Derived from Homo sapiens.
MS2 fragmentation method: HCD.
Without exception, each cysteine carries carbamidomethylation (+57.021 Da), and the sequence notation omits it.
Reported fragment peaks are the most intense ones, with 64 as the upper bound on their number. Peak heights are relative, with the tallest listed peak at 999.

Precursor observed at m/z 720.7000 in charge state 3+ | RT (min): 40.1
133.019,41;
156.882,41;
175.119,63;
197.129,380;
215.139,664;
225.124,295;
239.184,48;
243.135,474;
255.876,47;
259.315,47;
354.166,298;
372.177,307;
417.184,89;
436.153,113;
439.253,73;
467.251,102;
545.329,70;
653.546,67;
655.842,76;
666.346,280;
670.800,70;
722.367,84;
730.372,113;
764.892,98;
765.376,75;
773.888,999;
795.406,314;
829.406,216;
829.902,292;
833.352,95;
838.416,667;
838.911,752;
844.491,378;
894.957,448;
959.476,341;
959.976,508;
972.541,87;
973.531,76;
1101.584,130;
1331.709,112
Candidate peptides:
1. ELEIESQTEEQPTTKQAKA, 99%
Mods: none
Chemical formula: C90H150N24O37
Precursor error: +8.7 ppm
Explained intensity: 80%
Backbone bonds with an ion: 9 of 18
Taxon: Homo sapiens
Precursor neutral mass: 2159.078 Da
Labelled peaks: [(215.139, "a2"), (225.124, "b2-H2O"), (243.135, "b2"), (354.166, "b3-H2O"), (372.177, "b3"), (467.251, "b4-H2O"), (666.346, "y12^2+"), (730.372, "y13^2+"), (764.892, "y14-H2O^2+"), (765.376, "y14-NH3^2+"), (773.888, "y14^2+"), (829.406, "b7"), (829.902, "y15-NH3^2+"), (838.416, "y15^2+"), (838.911, "y15^2+ M+1"), (844.491, "y8"), (894.957, "y16^2+"), (959.476, "y17^2+"), (959.976, "y17^2+ M+1"), (972.541, "y9"), (1101.584, "y10")]